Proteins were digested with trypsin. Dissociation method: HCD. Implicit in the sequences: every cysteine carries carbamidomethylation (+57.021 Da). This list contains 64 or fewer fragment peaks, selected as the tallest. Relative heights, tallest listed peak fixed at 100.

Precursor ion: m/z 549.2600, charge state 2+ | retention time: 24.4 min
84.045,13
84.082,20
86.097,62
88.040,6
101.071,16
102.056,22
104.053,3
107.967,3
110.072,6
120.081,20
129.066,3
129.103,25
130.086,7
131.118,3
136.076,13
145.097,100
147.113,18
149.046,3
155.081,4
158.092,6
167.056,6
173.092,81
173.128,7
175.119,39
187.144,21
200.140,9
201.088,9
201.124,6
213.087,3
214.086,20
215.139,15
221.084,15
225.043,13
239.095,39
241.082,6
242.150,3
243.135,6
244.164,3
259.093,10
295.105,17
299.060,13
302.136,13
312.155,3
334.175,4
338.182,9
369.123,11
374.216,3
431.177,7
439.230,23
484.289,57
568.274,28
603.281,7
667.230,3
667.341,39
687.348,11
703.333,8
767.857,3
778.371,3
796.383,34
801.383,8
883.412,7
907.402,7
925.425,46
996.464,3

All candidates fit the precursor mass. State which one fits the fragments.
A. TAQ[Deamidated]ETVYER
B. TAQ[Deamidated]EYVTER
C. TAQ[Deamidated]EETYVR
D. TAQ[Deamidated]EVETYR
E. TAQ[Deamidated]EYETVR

D, i.e. TAQ[Deamidated]EVETYR. The b and y ions that match come to 9 for A, 9 for B, 9 for C, 12 for D and 9 for E.

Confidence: 99%
Fragment matches:
y1	175.119
y2	338.182
y3	439.230
y4	568.274
y5	667.341
y5++	334.175
y6	796.383
y7	925.425
y8	996.464
b2	173.092
b3	302.136
b4	431.177
y1-NH3	158.092
y6-H2O	778.371
b2-H2O	155.081
a2	145.097
int AQ[Deamidated]	201.088
int Q[Deamidated]E-H2O	241.082
int Q[Deamidated]E	259.093
imm E-H2O	84.045
imm E	102.056
imm Y	136.076